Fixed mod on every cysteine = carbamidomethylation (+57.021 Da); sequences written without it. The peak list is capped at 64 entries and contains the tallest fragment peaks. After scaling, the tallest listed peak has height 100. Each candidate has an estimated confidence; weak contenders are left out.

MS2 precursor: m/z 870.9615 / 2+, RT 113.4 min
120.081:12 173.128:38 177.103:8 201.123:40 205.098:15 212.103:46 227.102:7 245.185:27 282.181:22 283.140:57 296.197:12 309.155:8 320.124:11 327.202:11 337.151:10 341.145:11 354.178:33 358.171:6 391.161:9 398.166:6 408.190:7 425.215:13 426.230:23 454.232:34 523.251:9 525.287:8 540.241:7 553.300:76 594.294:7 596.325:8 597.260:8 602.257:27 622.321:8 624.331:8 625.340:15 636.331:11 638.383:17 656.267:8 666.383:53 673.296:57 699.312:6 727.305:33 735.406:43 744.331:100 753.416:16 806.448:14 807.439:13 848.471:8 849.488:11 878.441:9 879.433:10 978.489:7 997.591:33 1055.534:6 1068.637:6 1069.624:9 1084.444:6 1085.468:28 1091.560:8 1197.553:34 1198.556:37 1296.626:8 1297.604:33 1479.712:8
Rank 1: GFDPNAAAPEGGLVLSIL
Conf.: probable
Alternatives: none
Modifications: none
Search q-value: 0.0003
Residues the ladder does not order: G1-F2, P4-A6, P9-L13, L15-S16
Assignments:
120.081 12 imm(F)
173.128 38 unknown
177.103 8 a2
201.123 40 unknown
205.098 15 b2
212.103 46 unknown
227.102 7 unknown
245.185 27 y2
282.181 22 unknown
283.140 57 PNA internal
296.197 12 unknown
309.155 8 unknown
320.124 11 b3
327.202 11 GGLV internal
337.151 10 unknown
341.145 11 PEGG internal
354.178 33 PNAA internal
358.171 6 unknown
391.161 9 unknown
398.166 6 DPNA internal
408.190 7 unknown
425.215 13 PNAAA internal
426.230 23 unknown
454.232 34 PEGGL internal
523.251 9 unknown
525.287 8 unknown
540.241 7 unknown
553.300 76 PEGGLV internal
594.294 7 unknown
596.325 8 unknown
597.260 8 unknown
602.257 27 b6
622.321 8 unknown
624.331 8 unknown
625.340 15 unknown
636.331 11 unknown
638.383 17 unknown
656.267 8 b7-17
666.383 53 unknown
673.296 57 b7
699.312 6 unknown
727.305 33 b8-17
735.406 43 unknown
744.331 100 b8
753.416 16 unknown
806.448 14 unknown
807.439 13 unknown
848.471 8 unknown
849.488 11 unknown
878.441 9 unknown
879.433 10 unknown
978.489 7 unknown
997.591 33 y10
1055.534 6 unknown
1068.637 6 y11
1069.624 9 unknown
1084.444 6 unknown
1085.468 28 unknown
1091.560 8 unknown
1197.553 34 b13
1198.556 37 b13 iso1
1296.626 8 b14
1297.604 33 unknown
1479.712 8 b16-17

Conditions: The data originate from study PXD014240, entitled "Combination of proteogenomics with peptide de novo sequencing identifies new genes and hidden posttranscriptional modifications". This one is from Sordaria macrospora. Recorded for this sample: strain: R19027 (wild type); genotype: wild type; genome: PRJNA391581; material: mycelium; time: 7 days; medium: BMM liquid medium; method: trypsin digestion, pH 8. Proteolysis: trypsin.